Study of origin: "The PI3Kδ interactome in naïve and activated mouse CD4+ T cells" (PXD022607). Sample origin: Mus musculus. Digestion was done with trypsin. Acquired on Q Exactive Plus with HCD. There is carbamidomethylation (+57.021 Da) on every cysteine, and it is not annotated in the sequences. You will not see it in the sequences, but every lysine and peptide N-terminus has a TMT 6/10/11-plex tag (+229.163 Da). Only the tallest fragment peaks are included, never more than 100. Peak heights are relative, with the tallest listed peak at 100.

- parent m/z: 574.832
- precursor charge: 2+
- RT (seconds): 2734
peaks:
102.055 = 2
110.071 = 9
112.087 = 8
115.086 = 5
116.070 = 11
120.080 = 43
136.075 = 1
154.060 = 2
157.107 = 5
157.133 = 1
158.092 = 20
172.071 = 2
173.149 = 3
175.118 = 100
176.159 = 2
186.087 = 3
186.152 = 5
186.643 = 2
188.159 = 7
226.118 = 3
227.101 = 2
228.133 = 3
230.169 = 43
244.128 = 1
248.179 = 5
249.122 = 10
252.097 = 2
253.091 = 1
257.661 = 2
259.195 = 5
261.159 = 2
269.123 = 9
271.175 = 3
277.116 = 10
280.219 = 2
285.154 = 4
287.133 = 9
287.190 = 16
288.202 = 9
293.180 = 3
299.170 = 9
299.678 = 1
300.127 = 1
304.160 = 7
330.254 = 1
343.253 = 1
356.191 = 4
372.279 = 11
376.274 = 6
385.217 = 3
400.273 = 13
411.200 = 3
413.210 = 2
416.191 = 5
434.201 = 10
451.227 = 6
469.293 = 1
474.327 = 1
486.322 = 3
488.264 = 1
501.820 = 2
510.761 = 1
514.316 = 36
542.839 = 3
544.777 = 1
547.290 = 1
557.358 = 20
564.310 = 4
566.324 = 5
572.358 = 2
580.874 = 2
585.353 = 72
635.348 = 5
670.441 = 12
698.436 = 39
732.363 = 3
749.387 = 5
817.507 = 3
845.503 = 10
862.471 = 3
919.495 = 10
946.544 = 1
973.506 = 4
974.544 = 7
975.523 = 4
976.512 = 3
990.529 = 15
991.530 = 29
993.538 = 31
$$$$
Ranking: {"GINAIFER": "firm"}
Modifications: only the fixed ones | Monoisotopic mass: 1147.6552 Da | Backbone bonds with an ion: 7 of 7
Fragment ions:
ion	m/z
y1	175.12
b4	585.35
whole tag	230.17
F immonium	120.08
b5	698.44
b3	514.32
a4	557.36
y1-NH3	158.09
b1	287.19
b2	400.27
a5	670.44
a2	372.28
int(FE)	277.12
y3-NH3	434.20
int(FE-CO)	249.12
b6	845.50
y2-NH3	287.13
int(INA)	299.17
R-NH3 immonium	112.09
b7	974.54
y2	304.16
y3	451.23
y5	635.35
y1-H2O	157.11
a1	259.20
y6	749.39
y4	564.31
y6-NH3	732.36
int(NA)	186.09
y7	862.47
a3	486.32
int(IN)	228.13
a6	817.51
E immonium	102.06
int(IF)	261.16
a7	946.54